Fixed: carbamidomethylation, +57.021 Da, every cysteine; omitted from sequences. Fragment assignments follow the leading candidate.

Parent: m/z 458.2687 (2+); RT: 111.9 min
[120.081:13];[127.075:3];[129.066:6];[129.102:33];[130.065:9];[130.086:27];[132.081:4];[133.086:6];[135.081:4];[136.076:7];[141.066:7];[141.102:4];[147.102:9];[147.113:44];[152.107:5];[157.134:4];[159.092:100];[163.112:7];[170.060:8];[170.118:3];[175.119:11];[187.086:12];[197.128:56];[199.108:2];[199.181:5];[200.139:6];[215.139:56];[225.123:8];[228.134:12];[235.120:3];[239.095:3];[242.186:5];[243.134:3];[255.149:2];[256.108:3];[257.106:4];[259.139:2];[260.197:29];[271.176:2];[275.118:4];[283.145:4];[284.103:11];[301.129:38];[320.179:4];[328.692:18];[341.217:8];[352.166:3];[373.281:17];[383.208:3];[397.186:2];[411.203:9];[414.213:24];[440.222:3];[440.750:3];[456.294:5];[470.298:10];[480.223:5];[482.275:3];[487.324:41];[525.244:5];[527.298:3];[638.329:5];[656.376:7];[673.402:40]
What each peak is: 147.113 [y1 +K]; 260.197 [y2 +L]; 373.281 [y3 +L]; 487.324 [y4 +N]; 673.402 [y5 +W]; 243.134 [b2 +EL]; 129.102 [y1-H2O]; 130.086 [y1-NH3]; 242.186 [y2-H2O]; 470.298 [y4-NH3]; 656.376 [y5-NH3]; 328.692 [y5-NH3++]; 225.123 [b2-H2O]; 411.203 [b3-H2O]; 525.244 [b4-H2O]; 638.329 [b5-H2O]; 215.139 [a2]; 200.139 [internal NL-CO]; 228.134 [internal NL]; 301.129 [internal WN]; 341.217 [internal NLL]; 414.213 [internal LWN]; 527.298 [internal LWNL]; 159.092 [immonium W]
Best match: ELWNLLK [0.99]
Formula: C44H70N10O11
Theoretical neutral mass: 914.5226 Da
Precursor error: +0.3 ppm
Matched intensity: 68%
Protein: Inhibitor of nuclear factor kappa-B kinase subunit beta (IKBKB, O14920)
Position in protein: 653-659
Species: Homo sapiens

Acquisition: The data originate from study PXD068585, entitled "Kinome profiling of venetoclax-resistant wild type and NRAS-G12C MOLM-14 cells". The sample was obtained from Homo sapiens. Proteolysis was carried out with trypsin. Spectra from Q Exactive HF, fragmentation method HCD.